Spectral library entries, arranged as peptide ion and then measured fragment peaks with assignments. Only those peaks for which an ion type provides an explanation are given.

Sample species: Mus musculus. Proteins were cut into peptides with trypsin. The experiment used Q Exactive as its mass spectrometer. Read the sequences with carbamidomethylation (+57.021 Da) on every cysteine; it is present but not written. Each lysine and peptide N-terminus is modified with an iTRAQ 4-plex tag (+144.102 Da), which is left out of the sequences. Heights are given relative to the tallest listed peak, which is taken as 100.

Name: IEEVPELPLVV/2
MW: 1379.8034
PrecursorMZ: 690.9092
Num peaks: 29
118.086 1 y1
145.108 3 cleaved tag
183.149 26 internal LP-CO
185.164 2 internal LV-CO
199.108 2 internal PE-CO
211.144 34 internal LP
213.159 2 internal LV
217.154 12 y2
227.102 9 internal PE
230.198 2 a1
258.194 6 b1
310.212 9 internal PLV
324.228 1 internal LPL
340.186 5 internal PEL
358.160 1 internal EEV
387.236 6 b2
427.291 5 y4
437.239 2 internal PELP
488.283 4 a3
516.278 56 b3
550.325 1 internal PELPL
587.352 9 a4
597.337 3 b4-H2O
615.347 100 b4
712.401 2 b5
813.449 3 a6
841.442 53 b6
926.533 4 a7
954.526 24 b7
Est. probability: 0.99

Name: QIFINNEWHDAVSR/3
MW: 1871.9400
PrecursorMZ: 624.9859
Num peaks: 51
102.055 13 imm(E)
110.071 58 imm(H)
120.081 45 imm(F)
145.108 33 cleaved tag
158.092 8 y1-NH3
159.092 75 imm(W)
175.119 34 y1
228.135 6 internal IN
229.093 7 internal NN
233.165 15 internal IF-CO
244.093 5 internal NE
245.124 15 y2-NH3
245.172 6 a1
253.093 18 internal HD
261.160 7 internal IF
262.150 13 y2
273.168 40 b1
324.129 5 internal HDA
324.148 8 internal WH
342.674 42 y6²⁺
358.136 5 internal NNE
358.258 5 a2
361.220 10 y3
386.252 42 b2
423.199 8 internal HDAV
427.201 24 y7-NH3²⁺
432.256 93 y4
435.714 5 y7²⁺
505.325 18 a3
529.272 5 y5-H2O
530.258 7 y5-NH3
533.321 77 b3
547.283 96 y5
614.285 5 y10²⁺
618.411 5 a4
619.312 6 precursor-NH3³⁺
646.405 41 b4
667.316 9 y6-NH3
684.342 100 y6
760.449 31 b5
857.468 8 b6-NH3
870.421 52 y7
874.489 21 b6
981.444 8 y8-H2O
986.514 7 b7-NH3
999.466 11 y8
1003.525 19 b7
1113.510 8 y9
1210.519 6 y10-NH3
1227.549 19 y10
1487.699 5 y12
Est. probability: 0.99

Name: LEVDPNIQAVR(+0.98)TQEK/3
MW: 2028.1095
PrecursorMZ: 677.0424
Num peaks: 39
101.071 6 imm(Q)
143.118 4 internal AV-CO
145.108 18 cleaved tag
171.113 3 internal AV
172.108 2 internal QA-CO
200.103 4 internal QA
212.103 15 internal PN
214.155 3 internal IQ-CO
230.113 4 internal TQ
242.150 5 internal IQ
258.193 5 b1
291.215 34 y1
325.186 7 y4²⁺
387.236 12 b2
402.247 9 y2-H2O
420.258 19 y2
458.311 3 a3
486.305 18 b3
530.308 6 y3-H2O
531.289 13 y3-NH3
548.318 8 y3
583.322 4 b4-H2O
601.332 100 b4
631.356 6 y4-H2O
632.344 3 y4-NH3
649.364 47 y4
698.387 8 b5
784.432 4 a6
789.422 13 y5-NH3
806.450 3 y5
812.427 72 b6
888.493 8 y6-NH3
897.516 4 a7
925.513 14 b7
959.527 9 y7-NH3
976.548 3 y7
1053.565 4 b8
1087.585 3 y8-NH3
1124.608 4 b9
Est. probability: 0.90